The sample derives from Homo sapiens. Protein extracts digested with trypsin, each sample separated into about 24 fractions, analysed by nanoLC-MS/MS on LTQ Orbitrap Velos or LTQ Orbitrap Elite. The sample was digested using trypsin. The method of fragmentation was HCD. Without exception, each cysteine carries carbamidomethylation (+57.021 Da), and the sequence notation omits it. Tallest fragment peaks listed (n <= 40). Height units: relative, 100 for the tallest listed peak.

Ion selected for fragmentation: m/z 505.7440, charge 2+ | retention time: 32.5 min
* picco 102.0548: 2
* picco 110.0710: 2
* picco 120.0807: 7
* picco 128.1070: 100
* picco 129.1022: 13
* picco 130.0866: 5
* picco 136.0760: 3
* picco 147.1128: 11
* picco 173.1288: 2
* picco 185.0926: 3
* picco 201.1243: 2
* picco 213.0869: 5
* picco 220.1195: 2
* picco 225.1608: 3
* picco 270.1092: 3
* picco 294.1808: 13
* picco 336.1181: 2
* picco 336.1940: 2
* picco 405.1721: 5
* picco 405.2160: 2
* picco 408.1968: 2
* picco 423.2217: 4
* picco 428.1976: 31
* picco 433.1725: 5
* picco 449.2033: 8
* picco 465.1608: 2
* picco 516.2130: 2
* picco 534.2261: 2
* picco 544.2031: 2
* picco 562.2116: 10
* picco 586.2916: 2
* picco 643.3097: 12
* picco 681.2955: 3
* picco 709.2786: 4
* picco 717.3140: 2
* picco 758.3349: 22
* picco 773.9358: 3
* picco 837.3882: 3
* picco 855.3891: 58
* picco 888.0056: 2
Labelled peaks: y1 = 147.1128, y2 = 294.1808, y3 = 423.2217, y4 = 586.2916, y5 = 643.3097, y6 = 758.3349, y7 = 855.3891, y7²⁺ = 428.1976, b6 = 717.3140, y1-H2O = 129.1022, y1-NH3 = 130.0866, y3-H2O = 405.2160, a1 = 128.1070, a2 = 225.1608, int PD-CO = 185.0926, int PD = 213.0869, int PDG = 270.1092, int DGY = 336.1181, int PDGY = 433.1725, int DGYE = 465.1608, int PDGYE = 562.2116, int PDGYEF = 709.2786, E immonium = 102.0548, F immonium = 120.0807, Y immonium = 136.0760
Candidate: [+42.0106]-LPDGYEFK
Match probability: 99%
Modifications: acetylation on the N-terminus
Monoisotopic mass: 1009.4757 Da
Mass error: -2.2 ppm
Intensity explained: 88%
Protein: Galectin-1 (LGALS1, P09382)
Taxon: Homo sapiens
Measured neutral mass: 1009.473 Da